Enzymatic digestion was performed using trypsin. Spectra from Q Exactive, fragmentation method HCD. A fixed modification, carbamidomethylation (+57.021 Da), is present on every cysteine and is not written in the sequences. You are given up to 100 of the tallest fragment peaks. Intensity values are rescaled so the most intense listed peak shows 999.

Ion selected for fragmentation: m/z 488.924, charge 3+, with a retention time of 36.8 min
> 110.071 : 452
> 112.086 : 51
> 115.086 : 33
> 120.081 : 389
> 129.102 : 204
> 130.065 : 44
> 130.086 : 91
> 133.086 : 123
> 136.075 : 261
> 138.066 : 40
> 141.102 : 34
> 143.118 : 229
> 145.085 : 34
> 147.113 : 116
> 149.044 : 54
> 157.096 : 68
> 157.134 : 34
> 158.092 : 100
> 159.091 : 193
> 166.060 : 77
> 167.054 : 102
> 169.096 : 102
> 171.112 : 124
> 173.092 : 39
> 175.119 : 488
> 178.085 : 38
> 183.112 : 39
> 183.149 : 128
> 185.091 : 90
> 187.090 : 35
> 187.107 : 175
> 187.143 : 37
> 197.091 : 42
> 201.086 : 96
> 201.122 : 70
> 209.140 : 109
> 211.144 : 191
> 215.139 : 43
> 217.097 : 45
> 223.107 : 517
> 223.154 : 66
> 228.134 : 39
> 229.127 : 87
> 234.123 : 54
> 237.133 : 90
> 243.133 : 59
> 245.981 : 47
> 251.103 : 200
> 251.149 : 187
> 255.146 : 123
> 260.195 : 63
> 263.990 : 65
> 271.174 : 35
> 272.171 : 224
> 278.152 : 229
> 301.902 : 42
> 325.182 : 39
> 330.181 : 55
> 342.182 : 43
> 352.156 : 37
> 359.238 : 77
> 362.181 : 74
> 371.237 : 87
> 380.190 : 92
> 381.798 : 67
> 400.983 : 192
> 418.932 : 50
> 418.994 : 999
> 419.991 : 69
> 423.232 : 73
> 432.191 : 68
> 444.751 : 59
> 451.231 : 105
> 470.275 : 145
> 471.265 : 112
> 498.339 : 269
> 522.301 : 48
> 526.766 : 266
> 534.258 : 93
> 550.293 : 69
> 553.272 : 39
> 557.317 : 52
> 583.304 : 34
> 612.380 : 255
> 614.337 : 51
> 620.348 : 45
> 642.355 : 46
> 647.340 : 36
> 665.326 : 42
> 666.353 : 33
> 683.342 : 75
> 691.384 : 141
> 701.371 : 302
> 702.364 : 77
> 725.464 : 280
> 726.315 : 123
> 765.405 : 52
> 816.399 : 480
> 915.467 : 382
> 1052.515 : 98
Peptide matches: {"VAELHVDSGWVPR": "99%"}
Chemical formula: C66H101N19O19
Share of listed intensity explained: 34%
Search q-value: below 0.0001
Order taken from the database: none
Annotation: 175.119 = y1 | 272.171 = y2 | 371.237 = y3 | 557.317 = y4 | 614.337 = y5 | 701.371 = y6 | 816.399 = y7 | 915.467 = y8 | 1052.515 = y9 | 526.766 = y9^2 | 583.304 = y10^2 | 683.342 = y12^2 | 171.112 = b2 | 550.293 = b5 | 325.182 = b6^2 | 158.092 = y1-17 | 255.146 = y2-17 | 342.182 = y6-18^2 | 143.118 = a2 | 522.301 = a5 | 362.181 = internal-ELH-18 | 380.190 = internal-ELH | 451.231 = internal-AELH | 110.071 = H immonium | 112.086 = R-17 immonium | 159.091 = W immonium